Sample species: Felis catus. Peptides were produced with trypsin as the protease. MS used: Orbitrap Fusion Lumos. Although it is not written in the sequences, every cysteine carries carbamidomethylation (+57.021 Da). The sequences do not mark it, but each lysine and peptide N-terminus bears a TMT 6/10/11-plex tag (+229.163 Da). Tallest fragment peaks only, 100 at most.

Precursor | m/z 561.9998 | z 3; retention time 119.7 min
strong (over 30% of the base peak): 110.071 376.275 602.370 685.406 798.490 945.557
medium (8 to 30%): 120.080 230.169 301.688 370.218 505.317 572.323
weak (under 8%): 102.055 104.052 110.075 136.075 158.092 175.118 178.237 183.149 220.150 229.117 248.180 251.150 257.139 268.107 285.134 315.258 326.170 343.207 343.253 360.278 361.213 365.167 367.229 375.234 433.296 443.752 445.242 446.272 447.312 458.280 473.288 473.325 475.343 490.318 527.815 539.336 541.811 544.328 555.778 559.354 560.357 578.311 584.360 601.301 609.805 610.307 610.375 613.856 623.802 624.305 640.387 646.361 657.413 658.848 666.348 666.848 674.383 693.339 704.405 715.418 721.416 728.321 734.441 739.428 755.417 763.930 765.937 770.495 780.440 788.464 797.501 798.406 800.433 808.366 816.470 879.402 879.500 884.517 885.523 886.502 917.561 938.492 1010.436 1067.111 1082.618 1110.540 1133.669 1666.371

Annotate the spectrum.
376.275: y1+
505.317: y2+
602.370: y3+
301.688: y3++
739.428: y4+
370.218: y4++
886.502: y5+
443.752: y5++
613.856: y8++
343.253: b1+
458.280: b2+
572.323: b3+
685.406: b4+
798.490: b5+
945.557: b6+
1082.618: b7+
541.811: b7++
584.360: y3-H2O+
721.416: y4-H2O+
361.213: y4-H2O++
315.258: a1+
544.328: a3+
657.413: a4+
770.495: a5+
917.561: a6+
257.139: int. FH-CO
285.134: int. FH
102.055: Imm-E
110.071: Imm-H
120.080: Imm-F
230.169: whole tag

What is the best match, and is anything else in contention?
LDNLLFHPEK (99%)